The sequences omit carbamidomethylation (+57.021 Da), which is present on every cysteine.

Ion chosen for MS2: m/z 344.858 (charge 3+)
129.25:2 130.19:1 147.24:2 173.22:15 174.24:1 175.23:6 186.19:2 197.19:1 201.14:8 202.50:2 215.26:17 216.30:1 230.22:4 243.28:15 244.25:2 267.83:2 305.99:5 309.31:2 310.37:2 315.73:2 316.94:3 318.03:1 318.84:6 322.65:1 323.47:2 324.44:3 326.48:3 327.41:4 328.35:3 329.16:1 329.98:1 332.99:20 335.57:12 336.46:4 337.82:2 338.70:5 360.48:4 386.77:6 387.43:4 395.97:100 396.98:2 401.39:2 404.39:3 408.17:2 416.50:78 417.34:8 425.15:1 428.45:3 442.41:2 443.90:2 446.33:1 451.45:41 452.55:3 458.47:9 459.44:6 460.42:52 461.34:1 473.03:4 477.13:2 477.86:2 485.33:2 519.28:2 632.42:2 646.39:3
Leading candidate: LEASLDKEK (secure)
Modifications: none
Calculated monoisotopic mass: 1031.5499 Da
Matched intensity: 45%
Cleavages seen: 4 of 8
Neutral mass: 1031.552 Da
Identified fragments: 395.97 = y7++ | 460.42 = y8++ | 451.45 = y8-H2O++ | 215.26 = a2 | 243.28 = b2 | 404.39 = y3 | 519.28 = y4

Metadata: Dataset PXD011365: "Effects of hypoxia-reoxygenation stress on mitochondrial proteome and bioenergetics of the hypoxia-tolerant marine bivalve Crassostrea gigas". The sample is from Magallana gigas. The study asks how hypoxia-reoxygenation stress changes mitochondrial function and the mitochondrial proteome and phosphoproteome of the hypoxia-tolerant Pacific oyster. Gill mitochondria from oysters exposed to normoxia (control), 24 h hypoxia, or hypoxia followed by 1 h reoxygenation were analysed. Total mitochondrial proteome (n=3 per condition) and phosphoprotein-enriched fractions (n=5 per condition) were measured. Sample details: material: gill mitochondria; extract: phosphoprotein-enriched mitochondrial proteins. Digestion enzyme: trypsin. Expect fragment mass errors of up to 0.5 m/z.